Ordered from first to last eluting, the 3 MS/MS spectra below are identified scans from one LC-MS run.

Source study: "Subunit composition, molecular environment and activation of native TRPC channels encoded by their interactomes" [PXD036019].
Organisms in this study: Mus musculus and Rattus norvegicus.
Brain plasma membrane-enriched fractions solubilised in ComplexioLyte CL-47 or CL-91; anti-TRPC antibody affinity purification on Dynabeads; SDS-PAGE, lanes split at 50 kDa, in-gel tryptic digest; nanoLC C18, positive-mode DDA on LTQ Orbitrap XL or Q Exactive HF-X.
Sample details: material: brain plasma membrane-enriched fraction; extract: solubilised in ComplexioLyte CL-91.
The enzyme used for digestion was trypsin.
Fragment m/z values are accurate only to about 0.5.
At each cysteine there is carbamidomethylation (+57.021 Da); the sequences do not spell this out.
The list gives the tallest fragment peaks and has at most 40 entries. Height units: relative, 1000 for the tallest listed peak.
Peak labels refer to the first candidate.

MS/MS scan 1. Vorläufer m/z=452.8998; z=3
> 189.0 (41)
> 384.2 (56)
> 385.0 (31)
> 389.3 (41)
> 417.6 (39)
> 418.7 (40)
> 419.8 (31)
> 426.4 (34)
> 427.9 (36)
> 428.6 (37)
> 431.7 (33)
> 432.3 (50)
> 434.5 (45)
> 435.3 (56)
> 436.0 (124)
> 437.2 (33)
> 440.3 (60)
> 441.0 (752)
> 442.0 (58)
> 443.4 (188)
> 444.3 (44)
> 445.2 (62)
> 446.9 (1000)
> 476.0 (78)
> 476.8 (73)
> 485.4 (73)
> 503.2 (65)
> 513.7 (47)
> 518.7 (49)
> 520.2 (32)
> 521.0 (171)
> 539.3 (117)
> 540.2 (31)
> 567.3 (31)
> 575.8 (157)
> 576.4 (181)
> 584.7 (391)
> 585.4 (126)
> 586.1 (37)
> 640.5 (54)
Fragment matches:
mz,ion
389.3,y3+ +LTR
503.2,y4+ +N
521.0,y9++
584.7,y10++ +Q
189.0,b2+ +ST
575.8,y10-H2O++
446.9,precursor-H2O+++
First choice: STQALHN(deam)TNLTR
Certainty: 85%

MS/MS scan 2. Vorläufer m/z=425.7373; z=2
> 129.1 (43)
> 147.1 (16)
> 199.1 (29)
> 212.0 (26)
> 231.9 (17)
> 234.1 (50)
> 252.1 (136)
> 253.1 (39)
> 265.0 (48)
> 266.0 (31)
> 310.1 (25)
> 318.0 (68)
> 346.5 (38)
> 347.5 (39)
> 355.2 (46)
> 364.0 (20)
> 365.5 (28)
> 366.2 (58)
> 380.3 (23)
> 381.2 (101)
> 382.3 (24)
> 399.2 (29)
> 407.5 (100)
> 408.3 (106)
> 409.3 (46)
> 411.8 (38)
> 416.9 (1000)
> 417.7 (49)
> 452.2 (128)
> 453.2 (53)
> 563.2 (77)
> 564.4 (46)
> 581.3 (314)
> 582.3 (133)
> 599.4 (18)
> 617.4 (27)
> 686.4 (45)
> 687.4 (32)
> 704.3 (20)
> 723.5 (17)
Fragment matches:
mz,ion
147.1,y1+ +K
234.1,y2+ +S
452.2,y4+ +AF
581.3,y5+ +E
355.2,y6++ +K
399.2,b3+ +(fo)-LKE
617.4,b5+ +AF
704.3,b6+ +S
129.1,y1-H2O+
563.2,y5-H2O+
252.1,b2-H2O+
686.4,b6-H2O+
381.2,y3+ or b3-H2O+
416.9,precursor-H2O++
582.3,y5+ isotope
First choice: (fo)-LKEAFSK
Certainty: 85%

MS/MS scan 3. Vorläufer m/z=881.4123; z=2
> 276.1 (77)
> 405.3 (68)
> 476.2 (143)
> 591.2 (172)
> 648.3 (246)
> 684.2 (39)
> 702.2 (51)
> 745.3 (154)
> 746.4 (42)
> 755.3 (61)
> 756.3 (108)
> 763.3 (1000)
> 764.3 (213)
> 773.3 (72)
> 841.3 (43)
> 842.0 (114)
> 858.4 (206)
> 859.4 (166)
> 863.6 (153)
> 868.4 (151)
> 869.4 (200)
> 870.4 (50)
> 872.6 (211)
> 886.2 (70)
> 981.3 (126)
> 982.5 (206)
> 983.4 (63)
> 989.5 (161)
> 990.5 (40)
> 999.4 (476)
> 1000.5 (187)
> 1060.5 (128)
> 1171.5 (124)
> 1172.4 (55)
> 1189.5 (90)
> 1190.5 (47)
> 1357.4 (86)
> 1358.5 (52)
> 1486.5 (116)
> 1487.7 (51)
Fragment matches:
mz,ion
276.1,y2+ +TR
405.3,y3+ +E
476.2,y4+ +A
591.2,y5+ +D
648.3,y6+ +G
763.3,y7+ +N(deam)
989.5,y9+ +IL
1060.5,y10+ +A
1189.5,y11+ +E
702.2,b6+
773.3,b7+ +A
999.4,b9+ +IL
1171.5,b11+ +N(deam)G
1357.4,b13+ +DA
1486.5,b14+ +E
684.2,b6-H2O+
755.3,b7-H2O+
756.3,b7-NH3+
868.4,b8-H2O+
869.4,b8-NH3+
981.3,b9-H2O+
982.5,b9-NH3+
745.3,a7+
858.4,a8+ or y8-H2O+
872.6,precursor-H2O++
764.3,y7+ isotope
870.4,b8-NH3+ isotope
983.4,b9-NH3+ isotope
990.5,y9+ isotope
1000.5,b9+ isotope
1190.5,y11+ isotope
1358.5,b13+ isotope
1487.7,b14+ isotope
First choice: NTEEVEAILN(deam)GDAETR
Certainty: 98%